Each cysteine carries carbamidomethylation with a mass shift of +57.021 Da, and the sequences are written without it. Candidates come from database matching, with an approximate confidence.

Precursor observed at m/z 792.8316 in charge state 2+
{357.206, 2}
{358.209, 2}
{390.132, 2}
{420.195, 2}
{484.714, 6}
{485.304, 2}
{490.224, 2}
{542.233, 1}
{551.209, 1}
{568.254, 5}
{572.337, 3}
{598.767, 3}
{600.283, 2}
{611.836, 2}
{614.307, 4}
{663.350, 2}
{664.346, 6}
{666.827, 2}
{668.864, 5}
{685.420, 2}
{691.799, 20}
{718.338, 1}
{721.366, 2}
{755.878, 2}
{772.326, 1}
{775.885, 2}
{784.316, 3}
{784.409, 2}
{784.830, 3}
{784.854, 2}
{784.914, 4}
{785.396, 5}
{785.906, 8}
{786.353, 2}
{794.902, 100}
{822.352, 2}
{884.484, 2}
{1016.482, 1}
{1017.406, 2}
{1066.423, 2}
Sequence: SDGEIDERDFMDR, 0.99
Elemental formula: C63H97N19O27S
Monoisotopic mass: 1583.6522 Da
Error: -2.2 ppm
Matched intensity: 20%
Bond coverage: 6 of 12
Explained peaks:
y6²⁺	420.195
y7²⁺	484.714
y8²⁺	542.233
y4	568.254
y9²⁺	598.767
y11²⁺	691.799
parent-NH3²⁺	784.316
y6-NH3	822.352
b9	1017.406
y8-NH3	1066.423

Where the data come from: Taxon: Flavobacterium sp. F52. The sample: strain: DSM2064 (UW101); material: whole cells; medium: minimal A medium with xyloglucan. Proteolysis: trypsin. Instrument | Orbitrap Fusion.